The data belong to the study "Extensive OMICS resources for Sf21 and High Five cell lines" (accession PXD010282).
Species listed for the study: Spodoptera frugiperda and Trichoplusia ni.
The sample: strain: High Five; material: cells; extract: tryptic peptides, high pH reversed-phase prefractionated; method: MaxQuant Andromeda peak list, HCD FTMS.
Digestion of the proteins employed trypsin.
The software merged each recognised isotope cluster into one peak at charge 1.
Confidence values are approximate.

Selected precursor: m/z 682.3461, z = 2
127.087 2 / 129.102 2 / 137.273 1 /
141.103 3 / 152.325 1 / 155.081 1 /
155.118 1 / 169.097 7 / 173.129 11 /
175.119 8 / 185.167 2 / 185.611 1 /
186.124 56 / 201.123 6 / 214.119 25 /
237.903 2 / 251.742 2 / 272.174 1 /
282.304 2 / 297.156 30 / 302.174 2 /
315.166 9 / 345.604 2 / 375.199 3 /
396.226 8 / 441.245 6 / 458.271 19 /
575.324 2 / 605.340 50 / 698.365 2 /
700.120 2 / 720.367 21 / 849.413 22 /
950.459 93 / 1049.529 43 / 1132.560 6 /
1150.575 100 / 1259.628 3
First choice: NVTVTEDFPSVR
Confidence: 99%
Other candidates: none
Modifications: none
Elemental formula: C59H94N16O21
Theoretical neutral mass: 1362.6779 Da
Bonds covered: 8 of 11
Measured neutral mass: 1362.678 Da
Residues the ladder does not order: N1-V2, P9-V11
Ion assignments: y1 (175.119) | y4 (458.271) | y5 (605.340) | y6 (720.367) | y7 (849.413) | y8 (950.459) | y9 (1049.529) | y10 (1150.575) | b2 (214.119) | b3 (315.166) | y4-NH3 (441.245) | y10-H2O (1132.560) | b3-H2O (297.156) | b4-H2O (396.226) | a2 (186.124) | VT-CO internal (173.129) | VT internal (201.123) | TVT internal (302.174)